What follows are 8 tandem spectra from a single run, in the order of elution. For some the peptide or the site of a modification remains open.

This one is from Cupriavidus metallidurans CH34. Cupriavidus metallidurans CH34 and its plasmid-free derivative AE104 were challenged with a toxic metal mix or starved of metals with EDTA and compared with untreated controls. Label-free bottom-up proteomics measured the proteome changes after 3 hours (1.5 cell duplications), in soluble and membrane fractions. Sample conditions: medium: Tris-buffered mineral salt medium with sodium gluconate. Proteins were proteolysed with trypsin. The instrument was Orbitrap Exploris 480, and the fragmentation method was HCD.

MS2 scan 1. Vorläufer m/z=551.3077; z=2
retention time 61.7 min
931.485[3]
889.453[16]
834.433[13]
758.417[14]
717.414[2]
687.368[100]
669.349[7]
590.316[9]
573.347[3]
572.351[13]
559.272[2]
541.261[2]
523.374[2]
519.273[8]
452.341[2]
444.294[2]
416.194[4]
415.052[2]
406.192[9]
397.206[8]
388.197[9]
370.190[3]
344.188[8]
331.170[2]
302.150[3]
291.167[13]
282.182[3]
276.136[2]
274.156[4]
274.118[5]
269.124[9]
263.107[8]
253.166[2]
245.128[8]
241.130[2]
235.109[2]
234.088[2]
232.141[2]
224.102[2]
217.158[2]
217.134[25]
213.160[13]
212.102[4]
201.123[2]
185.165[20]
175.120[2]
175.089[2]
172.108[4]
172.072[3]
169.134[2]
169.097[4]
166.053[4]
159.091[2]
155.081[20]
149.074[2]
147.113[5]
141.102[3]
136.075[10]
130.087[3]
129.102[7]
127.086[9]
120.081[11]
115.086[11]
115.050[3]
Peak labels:
* 175.120 = y1+
* 185.165 = a2+
* 213.160 = b2+
* 232.141 = y2+
* 344.188 = y6++
* 444.294 = y4+
* 572.351 = y5+
* 687.368 = y6+
* 758.417 = y7+
* 889.453 = y8+
What it could be:
  VLMAN(+0.98)QLVGR (prob. 99%)
Precursor mass error: -0.3 ppm | Bond coverage: 7 of 9 | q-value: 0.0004 | Organism: Cupriavidus metallidurans

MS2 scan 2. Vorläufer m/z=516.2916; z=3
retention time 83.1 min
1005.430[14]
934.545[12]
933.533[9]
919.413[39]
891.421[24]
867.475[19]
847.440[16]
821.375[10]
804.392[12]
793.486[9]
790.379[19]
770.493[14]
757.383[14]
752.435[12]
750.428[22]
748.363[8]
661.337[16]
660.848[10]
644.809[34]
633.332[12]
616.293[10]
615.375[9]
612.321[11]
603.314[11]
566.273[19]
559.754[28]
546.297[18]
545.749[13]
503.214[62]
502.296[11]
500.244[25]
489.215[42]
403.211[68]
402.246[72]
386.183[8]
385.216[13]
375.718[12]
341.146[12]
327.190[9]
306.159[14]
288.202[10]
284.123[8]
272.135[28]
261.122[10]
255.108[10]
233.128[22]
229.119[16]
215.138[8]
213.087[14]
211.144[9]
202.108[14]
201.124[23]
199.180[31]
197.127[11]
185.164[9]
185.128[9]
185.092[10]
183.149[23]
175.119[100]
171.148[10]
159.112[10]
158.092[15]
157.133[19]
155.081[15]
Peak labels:
* 158.092 = y1-NH3+
* 175.119 = y1+
* 199.180 = a2+
* 341.146 = internal PDQ
* 502.296 = y4+
* 546.297 = y9-NH3++
* 603.314 = y10-H2O++
* 612.321 = y10++
* 615.375 = y5+
* 660.848 = y11++
* 752.435 = y6+
* 867.475 = y7+
What it could be:
  ILPDQIDHIEVVR (prob. 99%)
Precursor mass error: +1.0 ppm | Bond coverage: 7 of 12 | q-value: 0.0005 | Organism: Cupriavidus metallidurans

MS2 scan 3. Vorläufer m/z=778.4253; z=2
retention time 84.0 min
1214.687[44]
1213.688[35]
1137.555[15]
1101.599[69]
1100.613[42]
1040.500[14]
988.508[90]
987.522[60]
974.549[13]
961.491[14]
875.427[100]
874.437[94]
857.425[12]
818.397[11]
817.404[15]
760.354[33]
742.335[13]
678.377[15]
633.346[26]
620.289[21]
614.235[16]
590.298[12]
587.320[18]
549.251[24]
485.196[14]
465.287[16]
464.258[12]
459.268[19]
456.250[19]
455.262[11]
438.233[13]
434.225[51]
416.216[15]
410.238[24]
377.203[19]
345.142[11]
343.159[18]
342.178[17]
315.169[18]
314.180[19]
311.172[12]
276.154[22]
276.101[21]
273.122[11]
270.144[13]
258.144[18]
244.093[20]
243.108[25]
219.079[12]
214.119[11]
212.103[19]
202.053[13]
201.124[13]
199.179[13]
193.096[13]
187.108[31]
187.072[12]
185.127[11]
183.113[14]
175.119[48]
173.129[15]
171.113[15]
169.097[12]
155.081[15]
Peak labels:
* 175.119 = y1+
* 244.093 = b3+
* 343.159 = b4+
* 438.233 = b5-H2O+
* 456.250 = b5+
* 459.268 = y4+
* 587.320 = y5+
* 817.404 = y7+
* 857.425 = y8-NH3+
* 874.437 = y8+
* 987.522 = y9+
* 1100.613 = y10+
* 1213.688 = y11+
* 1214.687 = y11+ 13C
What it could be:
  GAN(+0.98)VLLLGTEQGVQR (prob. 80%)
  GANVLLLGTEQ(+0.98)GVQR (prob. 10%)
Organism: Cupriavidus metallidurans

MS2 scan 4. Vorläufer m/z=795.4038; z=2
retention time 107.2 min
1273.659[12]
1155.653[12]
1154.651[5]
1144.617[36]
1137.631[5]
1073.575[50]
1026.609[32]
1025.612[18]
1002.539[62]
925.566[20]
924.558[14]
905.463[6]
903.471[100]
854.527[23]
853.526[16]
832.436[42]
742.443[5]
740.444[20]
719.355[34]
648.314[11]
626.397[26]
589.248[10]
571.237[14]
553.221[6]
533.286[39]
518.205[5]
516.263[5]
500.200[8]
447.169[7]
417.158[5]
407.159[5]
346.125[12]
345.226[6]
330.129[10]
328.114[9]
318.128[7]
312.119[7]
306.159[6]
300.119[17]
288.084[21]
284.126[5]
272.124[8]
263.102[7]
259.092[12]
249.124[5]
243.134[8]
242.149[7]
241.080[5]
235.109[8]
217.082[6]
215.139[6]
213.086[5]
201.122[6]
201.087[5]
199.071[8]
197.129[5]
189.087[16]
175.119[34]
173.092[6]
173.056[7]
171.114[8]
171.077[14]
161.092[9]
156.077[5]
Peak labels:
* 173.056 = b2+
* 175.119 = y1+
* 288.084 = b3+
* 345.226 = y3+
* 626.397 = y6+
* 740.444 = y7+
* 853.526 = y8+
* 854.527 = y8+ 13C
* 924.558 = y9+
* 925.566 = y9+ 13C
* 1025.612 = y10+
* 1026.609 = y10+ 13C
* 1137.631 = y11-NH3+
* 1154.651 = y11+
* 1155.653 = y11+ 13C
What it could be:
  GDDFETALNPALGLR picked at isotope +1 (prob. 99%)
Bond coverage: 10 of 14 | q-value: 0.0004 | Organism: Cupriavidus metallidurans

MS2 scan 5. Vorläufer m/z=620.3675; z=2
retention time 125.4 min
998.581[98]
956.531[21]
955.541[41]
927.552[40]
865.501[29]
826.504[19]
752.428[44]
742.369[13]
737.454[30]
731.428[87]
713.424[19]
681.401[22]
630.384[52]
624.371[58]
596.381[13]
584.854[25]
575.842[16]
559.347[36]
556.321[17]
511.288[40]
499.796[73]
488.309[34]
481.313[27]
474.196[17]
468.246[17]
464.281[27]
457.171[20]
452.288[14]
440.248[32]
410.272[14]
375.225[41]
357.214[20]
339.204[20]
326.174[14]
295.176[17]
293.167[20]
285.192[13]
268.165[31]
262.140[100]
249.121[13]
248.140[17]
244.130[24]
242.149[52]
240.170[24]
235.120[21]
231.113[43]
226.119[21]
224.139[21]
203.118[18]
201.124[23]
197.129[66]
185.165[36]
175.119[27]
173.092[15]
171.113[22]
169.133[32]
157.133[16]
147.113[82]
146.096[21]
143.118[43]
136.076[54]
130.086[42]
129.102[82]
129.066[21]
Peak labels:
* 129.066 = b2+
* 129.102 = y1-H2O+
* 130.086 = y1-NH3+
* 143.118 = internal GL-CO
* 147.113 = y1+
* 169.133 = internal LT(-18.01)-CO
* 171.113 = internal GL
* 173.092 = internal AT
* 197.129 = internal LT(-18.01)
* 224.139 = b3-H2O+
* 226.119 = internal T(-18.01)AA
* 242.149 = b3+
* 244.130 = y2-H2O+
* 262.140 = y2+
* 268.165 = internal LT(-18.01)A
* 295.176 = b4-H2O+
* 339.204 = internal LT(-18.01)AA
* 357.214 = y7++
* 375.225 = y3+
* 464.281 = y9++
* 488.309 = y4+
* 499.796 = y10++
* 559.347 = y5+
* 575.842 = y12-H2O++
* 584.854 = y12++
* 630.384 = y6+
* 681.401 = b8+
* 713.424 = y7+
* 752.428 = b9+
* 826.504 = y8+
* 927.552 = y9+
* 998.581 = y10+
What it could be:
  AGLATLT(-18.01)AALLDK (prob. 45%)
  AGLAT(-18.01)LTAALLDK (prob. 35%)

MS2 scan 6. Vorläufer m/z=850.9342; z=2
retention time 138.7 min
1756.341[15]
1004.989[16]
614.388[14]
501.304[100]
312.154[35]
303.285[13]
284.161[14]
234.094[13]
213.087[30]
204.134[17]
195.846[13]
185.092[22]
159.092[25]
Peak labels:
* 159.092 = Imm-W
* 185.092 = a2+
* 204.134 = y2+
* 213.087 = b2+
* 284.161 = a3+
* 312.154 = b3+
* 501.304 = y5+
* 614.388 = y6+
What it could be:
  DPVWNNDVFLPTVGK (prob. 90%)
Precursor mass error: -1.8 ppm | Bond coverage: 5 of 14 | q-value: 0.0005 | Organism: Cupriavidus metallidurans

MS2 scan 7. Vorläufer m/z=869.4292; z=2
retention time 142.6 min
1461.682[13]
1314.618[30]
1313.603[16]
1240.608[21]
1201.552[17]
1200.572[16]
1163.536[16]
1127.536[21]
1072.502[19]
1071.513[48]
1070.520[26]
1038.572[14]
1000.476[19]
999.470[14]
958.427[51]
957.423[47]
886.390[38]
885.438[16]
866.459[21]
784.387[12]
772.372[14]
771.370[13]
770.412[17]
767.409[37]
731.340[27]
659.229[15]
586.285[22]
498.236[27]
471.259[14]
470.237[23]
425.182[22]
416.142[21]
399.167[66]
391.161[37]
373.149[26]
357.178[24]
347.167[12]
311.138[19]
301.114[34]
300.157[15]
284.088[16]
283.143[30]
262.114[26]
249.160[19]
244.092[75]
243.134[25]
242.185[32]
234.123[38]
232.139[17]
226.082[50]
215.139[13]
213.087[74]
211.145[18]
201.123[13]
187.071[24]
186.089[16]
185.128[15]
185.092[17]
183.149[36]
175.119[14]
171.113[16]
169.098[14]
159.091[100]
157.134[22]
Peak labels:
* 159.091 = Imm-W
* 185.092 = a2+
* 213.087 = b2+
* 399.167 = b3+
* 470.237 = a4+
* 498.236 = b4+
* 784.387 = y6+
* 885.438 = y7+
* 1127.536 = y9+
What it could be:
  PDWVINQTFDLFDK (prob. 75%)

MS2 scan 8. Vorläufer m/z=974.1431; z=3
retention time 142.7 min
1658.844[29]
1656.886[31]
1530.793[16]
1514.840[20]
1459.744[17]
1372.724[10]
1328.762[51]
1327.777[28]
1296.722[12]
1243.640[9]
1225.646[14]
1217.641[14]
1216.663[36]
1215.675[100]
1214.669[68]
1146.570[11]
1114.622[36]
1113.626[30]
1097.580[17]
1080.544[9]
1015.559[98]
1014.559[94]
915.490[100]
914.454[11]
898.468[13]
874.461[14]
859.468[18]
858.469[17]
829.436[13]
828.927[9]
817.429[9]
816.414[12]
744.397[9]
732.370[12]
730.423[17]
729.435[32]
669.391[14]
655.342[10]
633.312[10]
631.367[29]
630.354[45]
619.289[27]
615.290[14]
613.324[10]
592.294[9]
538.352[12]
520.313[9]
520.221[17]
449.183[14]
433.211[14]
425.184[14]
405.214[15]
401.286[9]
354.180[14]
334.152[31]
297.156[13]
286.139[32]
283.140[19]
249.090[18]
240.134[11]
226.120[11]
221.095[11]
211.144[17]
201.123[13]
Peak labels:
* 221.095 = a2+
* 249.090 = b2+
* 401.286 = y3+
* 538.352 = y4+
* 613.324 = y10++
* 669.391 = y5+
* 1080.544 = y9-NH3+
* 1097.580 = y9+
* 1225.646 = y10+
* 1243.640 = y22-H2O++
* 1372.724 = y11+
* 1459.744 = y12+
* 1530.793 = y13+
* 1658.844 = y14+
What it could be:
  M(+15.99)TPANAN(+0.98)FVEAVQASFQSQNVMHLIR (prob. 35%)
  M(+15.99)TPAN(+0.98)ANFVEAVQASFQSQNVMHLIR (prob. 35%)
  M(+15.99)TPANANFVEAVQASFQSQNVMHLIR picked at isotope +1 (prob. 15%)
Organism: Cupriavidus metallidurans